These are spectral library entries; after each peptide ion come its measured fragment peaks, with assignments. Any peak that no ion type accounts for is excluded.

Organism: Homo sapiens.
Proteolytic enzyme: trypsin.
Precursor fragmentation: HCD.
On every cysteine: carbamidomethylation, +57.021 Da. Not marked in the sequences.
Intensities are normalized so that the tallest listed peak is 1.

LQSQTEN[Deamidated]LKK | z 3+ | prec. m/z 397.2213
101.0720 = 0.15 = immonium Q / 102.0561 = 0.29 = immonium E / 129.1032 = 1.00 = y1-H2O / 130.0872 = 0.24 = y1-NH3 / 147.1138 = 0.43 = y1 /
194.6508 = 0.13 = y3++ / 225.1249 = 0.16 = b2-NH3 / 242.1517 = 0.31 = b2 / 275.2091 = 0.29 = y2 / 388.2944 = 0.38 = y3 /
422.2355 = 0.06 = y7-H2O++ / 422.7280 = 0.11 = y7-NH3++ / 465.7526 = 0.07 = y8-H2O++ / 474.7565 = 0.16 = y8++ / 503.3240 = 0.52 = y4 /
529.7811 = 0.21 = y9-H2O++ / 530.2750 = 0.26 = y9-NH3++ / 614.3555 = 0.10 = y5-H2O / 632.3669 = 0.19 = y5 / 733.4139 = 0.50 = y6 /
844.4439 = 0.08 = y7-NH3
Match confidence: 99%

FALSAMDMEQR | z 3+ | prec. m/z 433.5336
101.0715 = 0.05 = immonium Q / 102.0556 = 0.06 = immonium E / 104.0534 = 0.76 = immonium M / 120.0812 = 1.00 = immonium F / 131.0817 = 0.05 = internal SA-CO /
157.1336 = 0.08 = internal AL-CO / 158.0928 = 0.09 = y1-NH3 / 159.0768 = 0.05 = internal SA / 173.1287 = 0.18 = internal LS-CO / 175.1193 = 0.37 = y1 /
183.1131 = 0.07 = internal LS-H2O / 185.1290 = 0.06 = internal AL / 191.1182 = 0.21 = a2 / 201.1237 = 0.13 = internal LS / 219.0803 = 0.15 = internal MD-CO /
219.1132 = 0.33 = b2 / 247.0752 = 0.11 = internal MD / 254.1502 = 0.15 = internal ALS-H2O / 272.1605 = 0.08 = internal ALS / 286.1515 = 0.20 = y2-NH3 /
303.1779 = 0.66 = y2 / 318.1124 = 0.04 = internal AMD / 332.1969 = 0.09 = b3 / 343.1980 = 0.04 = internal ALSA / 401.2192 = 0.08 = b4-H2O /
405.1451 = 0.05 = internal SAMD / 414.2099 = 0.18 = y3-H2O / 415.1940 = 0.05 = y3-NH3 / 419.2295 = 0.05 = b4 / 462.2716 = 0.05 = a5 /
472.2557 = 0.06 = b5-H2O / 490.2663 = 0.09 = b5 / 563.2612 = 0.58 = y4 / 660.2776 = 0.09 = y5-H2O / 661.2642 = 0.05 = y5-NH3 /
678.2881 = 0.68 = y5 / 809.3309 = 0.05 = y6
Match confidence: 99%

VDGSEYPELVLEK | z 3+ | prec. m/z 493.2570
129.1035 = 0.17 = y1-H2O / 130.0877 = 0.08 = y1-NH3 / 136.0769 = 1.00 = immonium Y / 147.1140 = 0.21 = y1 / 185.1664 = 0.11 = internal LV-CO /
187.1092 = 0.10 = a2 / 199.0730 = 0.09 = internal SE-H2O / 199.1094 = 0.14 = internal PE-CO / 213.1614 = 0.13 = internal LV / 215.1049 = 0.13 = b2 /
215.1406 = 0.11 = internal EL-CO / 217.0832 = 0.06 = internal SE / 227.1045 = 0.32 = internal PE / 242.0793 = 0.12 = internal DGS-H2O / 243.1358 = 0.16 = internal EL /
256.0951 = 0.12 = internal GSE-H2O / 258.1472 = 0.16 = y2-H2O / 260.0900 = 0.07 = internal DGS / 272.1266 = 0.07 = b3 / 274.1053 = 0.08 = internal GSE /
276.1568 = 0.18 = y2 / 326.2463 = 0.05 = internal LVL / 340.1895 = 0.23 = internal PEL / 341.1483 = 0.09 = b4-H2O / 342.2045 = 0.09 = internal ELV /
389.1331 = 0.19 = internal DGSE / 389.2424 = 0.34 = y3 / 405.2465 = 0.08 = y7-H2O++ / 414.2510 = 0.71 = y7++ / 439.2615 = 0.17 = internal PELV /
460.2080 = 0.05 = a5 / 470.1928 = 0.16 = b5-H2O / 488.2057 = 0.14 = b5 / 488.3119 = 0.29 = y4 / 552.3453 = 0.07 = internal PELVL /
601.3963 = 0.45 = y5 / 633.2543 = 0.07 = b6-H2O / 651.2653 = 0.10 = b6 / 712.4333 = 0.10 = y6-H2O / 730.4407 = 0.40 = y6 /
827.4940 = 0.73 = y7 / 990.5568 = 0.05 = y8
Match confidence: 99%

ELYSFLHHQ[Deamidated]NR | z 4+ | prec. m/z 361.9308
102.0560 = 0.03 = a1 / 110.0722 = 0.20 = immonium H / 112.0879 = 0.01 = immonium R-NH3 / 120.0817 = 0.30 = immonium F / 136.0765 = 1.00 = immonium Y /
175.1199 = 0.06 = y1 / 207.1140 = 0.15 = internal SF-CO / 215.1403 = 0.06 = a2 / 223.1089 = 0.07 = internal YS-CO / 223.1568 = 0.03 = internal LH-CO /
225.1246 = 0.02 = b2-H2O / 233.0934 = 0.02 = internal YS-H2O / 233.1661 = 0.06 = internal FL-CO / 235.1091 = 0.05 = internal SF / 251.1040 = 0.14 = internal YS /
251.1516 = 0.08 = internal LH / 261.1613 = 0.02 = internal FL / 278.1363 = 0.06 = y4++ / 289.1636 = 0.06 = y2 / 346.6664 = 0.31 = y5++ /
398.2213 = 0.02 = internal FLH / 403.2089 = 0.15 = y6++ / 418.2063 = 0.09 = y3 / 476.7437 = 0.10 = y7++ / 485.2546 = 0.02 = internal SFLH /
511.2526 = 0.04 = y8-H2O++ / 520.2603 = 0.23 = y8++ / 555.2665 = 0.26 = y4 / 601.7932 = 0.02 = y9++ / 692.3263 = 0.09 = y5 /
805.4103 = 0.02 = y6
Match confidence: 90%
Other possibilities: ELYSFLHHQN[Deamidated]R: 5%